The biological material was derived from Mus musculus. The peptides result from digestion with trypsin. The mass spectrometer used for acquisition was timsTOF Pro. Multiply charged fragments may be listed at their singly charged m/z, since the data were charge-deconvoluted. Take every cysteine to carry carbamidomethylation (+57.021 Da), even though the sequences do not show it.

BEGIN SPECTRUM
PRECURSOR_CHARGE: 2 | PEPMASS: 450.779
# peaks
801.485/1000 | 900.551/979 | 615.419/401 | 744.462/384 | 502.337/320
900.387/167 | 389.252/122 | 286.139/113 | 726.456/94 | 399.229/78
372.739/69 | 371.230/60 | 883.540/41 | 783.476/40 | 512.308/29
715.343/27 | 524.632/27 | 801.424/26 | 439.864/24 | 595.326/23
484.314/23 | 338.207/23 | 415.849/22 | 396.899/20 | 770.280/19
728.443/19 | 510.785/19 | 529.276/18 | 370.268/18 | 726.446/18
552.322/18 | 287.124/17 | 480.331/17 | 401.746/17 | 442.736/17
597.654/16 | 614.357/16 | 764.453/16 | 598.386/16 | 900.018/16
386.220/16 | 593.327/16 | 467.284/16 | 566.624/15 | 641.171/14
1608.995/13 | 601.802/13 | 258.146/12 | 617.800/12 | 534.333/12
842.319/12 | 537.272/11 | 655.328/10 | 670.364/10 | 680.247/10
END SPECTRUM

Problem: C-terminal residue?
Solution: R (arginine).

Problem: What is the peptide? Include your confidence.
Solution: VGEIIK(hib)R (prob. 0.90)

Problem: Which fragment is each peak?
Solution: 801.485 y6; 900.551 precursor; 615.419 y4; 744.462 y5; 502.337 y3; 389.252 y2; 286.139 b3; 399.229 b4; 372.739 y5 2+; 371.230 a4; 783.476 y6-H2O; 512.308 b5; 484.314 a5; 726.446 b6; 598.386 y4-NH3; 258.146 a3

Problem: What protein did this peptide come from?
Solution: Nucleoside diphosphate kinase A (Nme1, P15532), residues 21 to 27 (not unique: other genes encoding it, 3).

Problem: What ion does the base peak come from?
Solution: m/z 801.485 is labelled y6, which refers to the last 6 residues (GEIIKR), charge 1+.

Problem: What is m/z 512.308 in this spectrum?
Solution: m/z 512.308 represents b5, namely the first 5 residues (VGEII), charge 1+.